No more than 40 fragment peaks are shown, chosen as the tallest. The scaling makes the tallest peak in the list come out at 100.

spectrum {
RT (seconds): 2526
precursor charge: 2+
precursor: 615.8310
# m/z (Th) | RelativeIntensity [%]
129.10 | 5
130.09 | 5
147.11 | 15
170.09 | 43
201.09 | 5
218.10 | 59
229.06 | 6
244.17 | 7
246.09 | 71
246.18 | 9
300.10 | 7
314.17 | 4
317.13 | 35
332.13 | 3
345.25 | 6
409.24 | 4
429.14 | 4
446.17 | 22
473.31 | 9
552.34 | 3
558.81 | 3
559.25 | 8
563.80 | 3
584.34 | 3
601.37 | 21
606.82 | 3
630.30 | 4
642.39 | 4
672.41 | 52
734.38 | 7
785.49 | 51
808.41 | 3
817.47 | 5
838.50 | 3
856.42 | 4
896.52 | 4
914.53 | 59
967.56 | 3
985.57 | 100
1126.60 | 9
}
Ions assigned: {"y1 +K": 147.11, "y2 +V": 246.18, "y3 +V": 345.25, "y4 +Q": 473.31, "y5 +Q": 601.37, "y6 +A": 672.41, "y7 +L": 785.49, "y8 +E": 914.53, "y9 +A": 985.57, "y10^2+ +M": 558.81, "b2 +NM": 246.09, "b3 +A": 317.13, "b4 +E": 446.17, "b6 +LA": 630.30, "y1-H2O": 129.10, "y1-NH3": 130.09, "y5-NH3": 584.34, "y8-H2O": 896.52, "y9-H2O": 967.56, "b2-NH3": 229.06, "b3-NH3": 300.10, "b4-NH3": 429.14, "a2": 218.10, "p-H2O^2+": 606.82, "internal AE": 201.09, "internal AEL": 314.17, "internal MAE": 332.13}
Ranking:
- NMAELAQQVVK - almost certain
Molecular formula: C52H91N15O17S | Calculated monoisotopic mass: 1229.6438 Da | Precursor error: +3.0 ppm | Intensity explained: 85% | Species: Homo sapiens

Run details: The biological material was derived from Homo sapiens. Peptides were fragmented with HCD.